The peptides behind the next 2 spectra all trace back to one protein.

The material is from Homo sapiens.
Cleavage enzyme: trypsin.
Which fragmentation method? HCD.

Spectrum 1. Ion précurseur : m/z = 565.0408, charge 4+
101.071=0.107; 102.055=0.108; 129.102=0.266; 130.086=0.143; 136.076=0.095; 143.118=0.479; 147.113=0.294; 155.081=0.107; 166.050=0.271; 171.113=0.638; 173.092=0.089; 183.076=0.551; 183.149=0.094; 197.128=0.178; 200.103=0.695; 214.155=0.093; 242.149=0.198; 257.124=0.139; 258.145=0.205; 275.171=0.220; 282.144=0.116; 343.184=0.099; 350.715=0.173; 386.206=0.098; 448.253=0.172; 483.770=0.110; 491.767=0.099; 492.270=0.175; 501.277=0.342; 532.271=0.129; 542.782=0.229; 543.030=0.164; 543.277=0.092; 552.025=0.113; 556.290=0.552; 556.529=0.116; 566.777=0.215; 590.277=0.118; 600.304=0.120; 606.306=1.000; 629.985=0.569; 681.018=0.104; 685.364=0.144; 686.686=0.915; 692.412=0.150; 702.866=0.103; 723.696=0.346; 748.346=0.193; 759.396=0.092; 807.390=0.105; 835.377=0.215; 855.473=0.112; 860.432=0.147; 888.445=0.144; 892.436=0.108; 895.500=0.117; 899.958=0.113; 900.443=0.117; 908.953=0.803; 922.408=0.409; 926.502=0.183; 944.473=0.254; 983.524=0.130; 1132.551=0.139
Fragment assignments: y1 +K = 147.113, y2 +Q = 275.171, y5 +GEE = 590.277, y7 +GT = 748.346, y8 +S = 835.377, y9 +S = 922.408, y11 +PL = 1132.551, y11^2 = 566.777, y16^2 = 860.432, y17^2 +P = 908.953, y17^3 = 606.306, y18^2 +A = 944.473, y18^3 = 629.985, y20^3 +GL = 686.686, b2 +AQ = 200.103, b3 +G = 257.124, y1-H2O = 129.102, y1-NH3 = 130.086, y2-NH3 = 258.145, y3-H2O = 386.206, y17-NH3^2 = 900.443, b2-NH3 = 183.076, internal-GL-CO = 143.118, internal-GL = 171.113, internal-GLA = 242.149, internal-ERSK = 501.277, internal-PLSSGT = 543.277, internal-PSERSK = 685.364, imm. Q = 101.071, imm. E = 102.055
Matches:
- AQGLAPSERSKPLSSGTGEEQK, near certain

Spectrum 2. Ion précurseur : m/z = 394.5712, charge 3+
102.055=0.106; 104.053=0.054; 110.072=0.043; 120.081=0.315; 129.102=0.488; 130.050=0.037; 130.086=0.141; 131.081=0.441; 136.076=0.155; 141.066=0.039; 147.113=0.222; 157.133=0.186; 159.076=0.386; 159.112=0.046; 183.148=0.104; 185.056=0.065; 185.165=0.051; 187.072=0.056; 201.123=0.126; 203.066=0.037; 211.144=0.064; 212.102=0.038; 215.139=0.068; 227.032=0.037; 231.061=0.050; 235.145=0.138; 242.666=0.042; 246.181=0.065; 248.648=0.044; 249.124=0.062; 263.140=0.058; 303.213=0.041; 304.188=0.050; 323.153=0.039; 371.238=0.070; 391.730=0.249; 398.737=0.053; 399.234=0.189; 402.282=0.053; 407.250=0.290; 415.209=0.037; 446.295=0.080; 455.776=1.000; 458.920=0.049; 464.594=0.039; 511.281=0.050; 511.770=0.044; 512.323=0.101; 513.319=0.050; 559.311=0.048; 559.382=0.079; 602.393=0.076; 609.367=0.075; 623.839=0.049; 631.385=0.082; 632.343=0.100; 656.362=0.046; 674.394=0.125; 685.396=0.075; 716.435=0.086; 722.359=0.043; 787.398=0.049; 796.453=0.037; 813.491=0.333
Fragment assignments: y1 +K = 147.113, y2 +R = 303.213, y3 +V = 402.282, y5 +SL = 602.393, y6 +N = 716.435, y7 +P = 813.491, y7^2 = 407.250, y8^2 +P = 455.776, y8^3 = 304.188, y9^2 +L = 512.323, b2 +SA = 159.076, y1-H2O = 129.102, y1-NH3 = 130.086, y7-NH3^2 = 398.737, b2-H2O = 141.066, a2 = 131.081, internal-LP-CO = 183.148, internal-SL = 201.123, internal-LP = 211.144, internal-PN = 212.102
Matches:
- SALPPNSLVRK, near certain

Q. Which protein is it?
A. Protein bassoon (BSN, Q9UPA5).